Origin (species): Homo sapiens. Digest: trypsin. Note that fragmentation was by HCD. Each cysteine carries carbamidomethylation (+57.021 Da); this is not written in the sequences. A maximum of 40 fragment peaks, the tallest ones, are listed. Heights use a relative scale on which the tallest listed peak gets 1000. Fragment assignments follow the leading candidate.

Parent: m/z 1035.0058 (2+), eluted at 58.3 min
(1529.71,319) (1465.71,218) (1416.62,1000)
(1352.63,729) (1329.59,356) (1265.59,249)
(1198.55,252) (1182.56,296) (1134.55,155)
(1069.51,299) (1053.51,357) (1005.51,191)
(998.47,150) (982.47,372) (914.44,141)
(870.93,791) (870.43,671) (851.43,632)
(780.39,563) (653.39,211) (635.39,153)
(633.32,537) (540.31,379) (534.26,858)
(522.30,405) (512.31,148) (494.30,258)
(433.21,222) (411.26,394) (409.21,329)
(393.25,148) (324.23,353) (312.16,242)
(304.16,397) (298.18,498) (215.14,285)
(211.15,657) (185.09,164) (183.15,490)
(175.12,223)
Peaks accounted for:
y12 1416.62
y4 534.26
y15++ iso1 870.93
y12-CH4SO 1352.63
y15++ 870.43
internal PL 211.15
y7 851.43
y6 780.39
y5 633.32
internal ISP 298.18
internal PL-CO 183.15
b5-H2O 522.30
y2 304.16
internal ISPL 411.26
b5 540.31
y8 982.47
y9 1053.51
y11 1329.59
internal PLL 324.23
b4-H2O 409.21
y13 1529.71
y10 1182.56
a2 215.14
y11-CH4SO 1265.59
b3-H2O 312.16
y1 175.12
y3 433.21
y13-CH4SO 1465.71
b6 653.39
internal SP 185.09
b6-H2O 635.39
a5 512.31
Sequence: EISPLLSM(+15.99)EAMAFVTEER
How sure: fair
Next best: EISPLLSMEAM(+15.99)AFVTEER (speculative)
Positional isomers that this scan does not fully resolve.
Organism: Homo sapiens
Precursor neutral mass: 2067.997 Da